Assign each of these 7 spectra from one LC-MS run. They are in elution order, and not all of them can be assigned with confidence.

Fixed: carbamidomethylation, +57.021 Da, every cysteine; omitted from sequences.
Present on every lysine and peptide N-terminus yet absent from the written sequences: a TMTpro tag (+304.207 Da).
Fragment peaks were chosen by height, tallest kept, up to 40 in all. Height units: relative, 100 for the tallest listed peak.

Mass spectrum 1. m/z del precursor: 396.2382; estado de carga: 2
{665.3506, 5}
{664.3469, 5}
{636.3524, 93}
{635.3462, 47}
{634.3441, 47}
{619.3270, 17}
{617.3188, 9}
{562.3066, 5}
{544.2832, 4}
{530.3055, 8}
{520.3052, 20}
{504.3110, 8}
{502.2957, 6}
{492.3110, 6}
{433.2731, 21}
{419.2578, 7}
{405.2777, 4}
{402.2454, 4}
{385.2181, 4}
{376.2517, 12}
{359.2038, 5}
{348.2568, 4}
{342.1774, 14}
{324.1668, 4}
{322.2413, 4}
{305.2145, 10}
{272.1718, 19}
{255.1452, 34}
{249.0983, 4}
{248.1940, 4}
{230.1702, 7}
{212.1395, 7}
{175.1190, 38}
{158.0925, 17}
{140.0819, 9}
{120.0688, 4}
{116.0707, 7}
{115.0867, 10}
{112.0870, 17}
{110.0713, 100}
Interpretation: none found

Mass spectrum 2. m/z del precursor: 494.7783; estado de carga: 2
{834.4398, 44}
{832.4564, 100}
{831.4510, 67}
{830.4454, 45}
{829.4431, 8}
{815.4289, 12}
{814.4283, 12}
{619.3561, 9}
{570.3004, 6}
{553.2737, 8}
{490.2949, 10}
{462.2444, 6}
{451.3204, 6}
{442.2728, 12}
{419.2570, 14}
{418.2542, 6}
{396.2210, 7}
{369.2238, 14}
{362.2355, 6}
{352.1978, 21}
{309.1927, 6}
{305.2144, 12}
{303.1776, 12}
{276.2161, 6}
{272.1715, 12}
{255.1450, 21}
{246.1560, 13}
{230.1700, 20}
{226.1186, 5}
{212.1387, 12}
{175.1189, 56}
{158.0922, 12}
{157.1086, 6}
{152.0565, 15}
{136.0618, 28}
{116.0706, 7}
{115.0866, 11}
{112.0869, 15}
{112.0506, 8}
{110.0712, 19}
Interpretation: NPGGSPR
ID confidence: 30%
Peak assignments:
175.1189: y1 +R
272.1715: y2 +P
570.3004: y6
419.2570: b1 +N
157.1086: y1-H2O
158.0922: y1-NH3
255.1450: y2-NH3
553.2737: y6-NH3
112.0869: immonium R-NH3
305.2144: cleaved tag

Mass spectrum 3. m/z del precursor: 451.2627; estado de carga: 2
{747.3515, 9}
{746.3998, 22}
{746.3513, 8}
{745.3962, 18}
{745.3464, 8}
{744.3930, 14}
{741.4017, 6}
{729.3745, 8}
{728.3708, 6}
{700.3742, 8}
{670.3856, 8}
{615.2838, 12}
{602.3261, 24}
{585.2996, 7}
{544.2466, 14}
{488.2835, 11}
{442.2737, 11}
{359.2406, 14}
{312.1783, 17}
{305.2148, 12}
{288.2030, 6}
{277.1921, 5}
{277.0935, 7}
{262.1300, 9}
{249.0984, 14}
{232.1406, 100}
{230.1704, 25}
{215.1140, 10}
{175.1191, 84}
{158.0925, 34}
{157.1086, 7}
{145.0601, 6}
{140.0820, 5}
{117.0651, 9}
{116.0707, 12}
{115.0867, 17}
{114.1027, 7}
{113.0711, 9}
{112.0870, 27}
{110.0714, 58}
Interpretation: unidentified

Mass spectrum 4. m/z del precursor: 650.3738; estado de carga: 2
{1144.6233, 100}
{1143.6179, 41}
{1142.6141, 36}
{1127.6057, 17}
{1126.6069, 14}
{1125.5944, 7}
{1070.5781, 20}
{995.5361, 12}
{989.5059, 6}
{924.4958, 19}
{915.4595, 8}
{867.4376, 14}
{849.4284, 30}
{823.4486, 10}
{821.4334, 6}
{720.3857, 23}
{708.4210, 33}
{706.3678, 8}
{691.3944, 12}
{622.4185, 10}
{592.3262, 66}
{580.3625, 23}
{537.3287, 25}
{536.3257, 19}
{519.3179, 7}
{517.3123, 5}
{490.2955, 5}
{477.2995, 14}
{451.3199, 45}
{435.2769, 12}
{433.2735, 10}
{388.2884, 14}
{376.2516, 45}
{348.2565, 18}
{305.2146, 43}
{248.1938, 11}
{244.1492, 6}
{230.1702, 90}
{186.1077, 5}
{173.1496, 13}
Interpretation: no reliable match

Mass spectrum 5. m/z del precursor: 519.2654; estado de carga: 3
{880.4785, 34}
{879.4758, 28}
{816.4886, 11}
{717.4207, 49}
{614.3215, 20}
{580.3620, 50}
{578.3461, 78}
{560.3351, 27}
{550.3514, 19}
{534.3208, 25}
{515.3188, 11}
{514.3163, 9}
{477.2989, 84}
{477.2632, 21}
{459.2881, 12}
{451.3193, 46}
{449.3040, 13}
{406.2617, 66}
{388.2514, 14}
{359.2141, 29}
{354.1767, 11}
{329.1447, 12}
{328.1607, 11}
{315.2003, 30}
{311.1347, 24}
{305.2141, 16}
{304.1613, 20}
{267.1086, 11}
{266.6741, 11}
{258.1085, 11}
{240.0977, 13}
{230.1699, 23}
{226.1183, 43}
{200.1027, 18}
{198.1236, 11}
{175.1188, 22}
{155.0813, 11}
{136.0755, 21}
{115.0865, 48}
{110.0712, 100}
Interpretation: unassigned

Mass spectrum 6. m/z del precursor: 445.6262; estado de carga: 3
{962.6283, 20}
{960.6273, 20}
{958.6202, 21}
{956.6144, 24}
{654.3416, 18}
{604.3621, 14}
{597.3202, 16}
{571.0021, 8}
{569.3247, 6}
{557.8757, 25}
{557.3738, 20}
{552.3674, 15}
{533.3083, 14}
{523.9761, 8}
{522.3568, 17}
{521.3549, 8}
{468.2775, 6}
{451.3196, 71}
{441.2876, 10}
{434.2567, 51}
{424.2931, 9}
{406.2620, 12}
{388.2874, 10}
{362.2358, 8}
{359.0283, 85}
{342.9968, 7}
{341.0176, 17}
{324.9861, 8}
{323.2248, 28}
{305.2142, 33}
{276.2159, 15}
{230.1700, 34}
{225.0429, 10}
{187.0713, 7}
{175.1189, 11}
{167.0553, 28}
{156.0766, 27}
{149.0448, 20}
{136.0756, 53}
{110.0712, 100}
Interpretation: unidentified

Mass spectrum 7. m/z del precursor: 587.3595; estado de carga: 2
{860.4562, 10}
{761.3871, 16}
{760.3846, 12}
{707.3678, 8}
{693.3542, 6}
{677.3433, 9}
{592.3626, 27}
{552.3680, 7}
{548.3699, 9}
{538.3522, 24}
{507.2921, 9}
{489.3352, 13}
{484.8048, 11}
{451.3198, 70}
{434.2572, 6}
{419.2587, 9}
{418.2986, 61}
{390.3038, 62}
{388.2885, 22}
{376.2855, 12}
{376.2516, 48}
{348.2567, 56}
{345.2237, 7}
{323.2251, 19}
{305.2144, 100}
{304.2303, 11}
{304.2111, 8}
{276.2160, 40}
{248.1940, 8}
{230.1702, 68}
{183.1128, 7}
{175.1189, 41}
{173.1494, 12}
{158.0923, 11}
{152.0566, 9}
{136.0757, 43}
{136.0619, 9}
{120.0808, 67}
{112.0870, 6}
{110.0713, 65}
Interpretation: no reliable match

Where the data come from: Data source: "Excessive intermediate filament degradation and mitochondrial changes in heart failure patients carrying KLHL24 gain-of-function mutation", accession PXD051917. Species sampled: Homo sapiens. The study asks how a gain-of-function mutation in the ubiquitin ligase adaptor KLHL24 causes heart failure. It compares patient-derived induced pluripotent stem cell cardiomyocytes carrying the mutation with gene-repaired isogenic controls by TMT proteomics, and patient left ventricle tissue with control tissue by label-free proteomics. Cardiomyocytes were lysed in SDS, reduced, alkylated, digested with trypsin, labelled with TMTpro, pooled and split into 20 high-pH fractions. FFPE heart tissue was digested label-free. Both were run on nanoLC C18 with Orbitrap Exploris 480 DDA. The digest was prepared with trypsin. MS/MS on Orbitrap Exploris 480, fragmentation by HCD.